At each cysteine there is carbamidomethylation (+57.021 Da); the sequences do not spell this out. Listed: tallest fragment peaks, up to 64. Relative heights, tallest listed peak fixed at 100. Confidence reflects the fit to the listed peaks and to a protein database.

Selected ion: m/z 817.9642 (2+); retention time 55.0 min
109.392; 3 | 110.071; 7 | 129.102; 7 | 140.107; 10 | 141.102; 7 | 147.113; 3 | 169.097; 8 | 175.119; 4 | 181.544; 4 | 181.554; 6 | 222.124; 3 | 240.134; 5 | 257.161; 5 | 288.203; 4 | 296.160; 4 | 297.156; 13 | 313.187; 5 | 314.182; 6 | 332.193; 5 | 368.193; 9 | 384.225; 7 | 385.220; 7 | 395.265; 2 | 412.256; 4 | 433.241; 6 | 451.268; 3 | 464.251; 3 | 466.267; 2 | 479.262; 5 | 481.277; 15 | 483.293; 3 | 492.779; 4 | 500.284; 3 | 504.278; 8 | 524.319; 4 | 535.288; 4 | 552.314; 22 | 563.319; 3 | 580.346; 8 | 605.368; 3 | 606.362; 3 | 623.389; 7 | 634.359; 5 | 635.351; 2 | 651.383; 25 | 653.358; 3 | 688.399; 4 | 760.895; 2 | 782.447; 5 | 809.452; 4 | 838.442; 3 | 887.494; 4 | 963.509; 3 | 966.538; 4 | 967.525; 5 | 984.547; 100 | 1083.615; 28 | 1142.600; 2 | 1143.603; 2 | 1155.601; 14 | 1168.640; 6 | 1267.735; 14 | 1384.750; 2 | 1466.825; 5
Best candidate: APAQK[Propionyl]VPAQK[Propionyl]ATGQK
Conf.: probable
PTMs: propionylation on K5 and propionylation on K10; Formula: C72H123N21O22; Theoretical neutral mass: 1633.9152 Da; Share of listed intensity explained: 77%; Bonds covered: 12 of 14; Source protein: Large ribosomal subunit protein eL14 (RPL14, P50914); Neutral mass: 1633.914 Da; Order taken from the database: A8-Q9, G13-Q14
Peak annotations:
109.392; 3 "?" | 110.071; 7 "?" | 129.102; 7 "y1-H2O" | 140.107; 10 "?" | 141.102; 7 "a2" | 147.113; 3 "y1" | 169.097; 8 "b2" | 175.119; 4 "?" | 181.544; 4 "?" | 181.554; 6 "?" | 222.124; 3 "b3-H2O" | 240.134; 5 "b3" | 257.161; 5 "y2-H2O" | 288.203; 4 "?" | 296.160; 4 "?" | 297.156; 13 "int PAQ" | 313.187; 5 "int QK[Propionyl]" | 314.182; 6 "y3-H2O" | 332.193; 5 "y3" | 368.193; 9 "b4" | 384.225; 7 "int AQK[Propionyl]" | 385.220; 7 "?" | 395.265; 2 "?" | 412.256; 4 "int QK[Propionyl]V" | 433.241; 6 "y4" | 451.268; 3 "?" | 464.251; 3 "?" | 466.267; 2 "?" | 479.262; 5 "?" | 481.277; 15 "int PAQK[Propionyl]" | 483.293; 3 "int AQK[Propionyl]V" | 492.779; 4 "y9^2" | 500.284; 3 "?" | 504.278; 8 "y5" | 524.319; 4 "a5" | 535.288; 4 "b5-NH3" | 552.314; 22 "b5" | 563.319; 3 "?" | 580.346; 8 "int PAQK[Propionyl]V" | 605.368; 3 "?" | 606.362; 3 "?" | 623.389; 7 "a6" | 634.359; 5 "b6-NH3" | 635.351; 2 "?" | 651.383; 25 "b6" | 653.358; 3 "int PAQK[Propionyl]AT" | 688.399; 4 "y6" | 760.895; 2 "?" | 782.447; 5 "y14^2" | 809.452; 4 "prec-NH3^2" | 838.442; 3 "?" | 887.494; 4 "y8" | 963.509; 3 "?" | 966.538; 4 "y9-H2O" | 967.525; 5 "y9-NH3" | 984.547; 100 "y9" | 1083.615; 28 "y10" | 1142.600; 2 "?" | 1143.603; 2 "?" | 1155.601; 14 "?" | 1168.640; 6 "?" | 1267.735; 14 "y11" | 1384.750; 2 "?" | 1466.825; 5 "y13"

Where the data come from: Organisms in this study: Escherichia coli and Homo sapiens. The sample: strain: A549; material: cells; treatment: 4% formaldehyde fixation; dose: 1 mM labeling reagent; time: 30 min labeling; medium: Ham's F-12K with 10% FBS. Protease for the digest: trypsin. The instrument was Orbitrap Eclipse, and the fragmentation method was HCD.